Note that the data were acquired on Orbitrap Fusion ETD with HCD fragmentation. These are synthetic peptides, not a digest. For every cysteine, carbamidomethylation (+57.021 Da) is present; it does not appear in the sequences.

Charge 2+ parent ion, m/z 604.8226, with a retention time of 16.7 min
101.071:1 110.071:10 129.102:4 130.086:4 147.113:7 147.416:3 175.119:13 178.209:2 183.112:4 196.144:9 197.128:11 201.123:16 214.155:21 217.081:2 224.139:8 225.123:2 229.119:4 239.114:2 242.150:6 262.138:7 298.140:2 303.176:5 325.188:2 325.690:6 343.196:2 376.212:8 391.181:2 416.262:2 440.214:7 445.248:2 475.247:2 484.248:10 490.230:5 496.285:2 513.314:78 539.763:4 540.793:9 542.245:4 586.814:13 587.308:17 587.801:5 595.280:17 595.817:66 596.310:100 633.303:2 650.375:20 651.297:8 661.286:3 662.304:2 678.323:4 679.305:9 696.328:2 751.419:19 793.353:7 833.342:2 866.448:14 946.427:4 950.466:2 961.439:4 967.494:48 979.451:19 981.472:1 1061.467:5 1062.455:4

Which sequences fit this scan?
QLTDTHPIQR (confidence 0.99)

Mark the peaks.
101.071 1 a(1)
110.071 10 immonium H
129.102 4 unassigned
130.086 4 unassigned
147.113 7 unassigned
147.416 3 unassigned
175.119 13 y(1)
178.209 2 unassigned
183.112 4 unassigned
196.144 9 unassigned
197.128 11 unassigned
201.123 16 unassigned
214.155 21 a(2)
217.081 2 internal-TD
224.139 8 b(2)-H2O
225.123 2 b(2)-NH3
229.119 4 unassigned
239.114 2 internal-TH
242.150 6 b(2)
262.138 7 unassigned
298.140 2 unassigned
303.176 5 y(2)
325.188 2 b(3)-H2O
325.690 6 y(5)^2
343.196 2 b(3)
376.212 8 y(6)^2
391.181 2 unassigned
416.262 2 y(3)
440.214 7 b(4)-H2O
445.248 2 unassigned
475.247 2 y(8)-H2O^2
484.248 10 y(8)^2
490.230 5 unassigned
496.285 2 y(4)-NH3
513.314 78 y(4)
539.763 4 unassigned
540.793 9 y(9)^2
542.245 4 b(5)-NH3
586.814 13 unassigned
587.308 17 unassigned
587.801 5 unassigned
595.280 17 unassigned
595.817 66 p-H2O^2
596.310 100 p-NH3^2
633.303 2 unassigned
650.375 20 y(5)
651.297 8 unassigned
661.286 3 unassigned
662.304 2 unassigned
678.323 4 b(6)-H2O
679.305 9 b(6)-NH3
696.328 2 b(6)
751.419 19 y(6)
793.353 7 unassigned
833.342 2 unassigned
866.448 14 y(7)
946.427 4 unassigned
950.466 2 y(8)-NH3
961.439 4 unassigned
967.494 48 y(8)
979.451 19 unassigned
981.472 1 unassigned
1061.467 5 unassigned
1062.455 4 unassigned
Probably co-isolated: EVSVMRDEDK/2 at m/z 604.28, with 147.113: y(1) | 229.119: b(2) | 262.138: y(2) | 391.181: y(3) | 662.304: y(5) | 793.353: y(6) | 946.427: b(8) | 979.451: y(8) | 1061.467: b(9)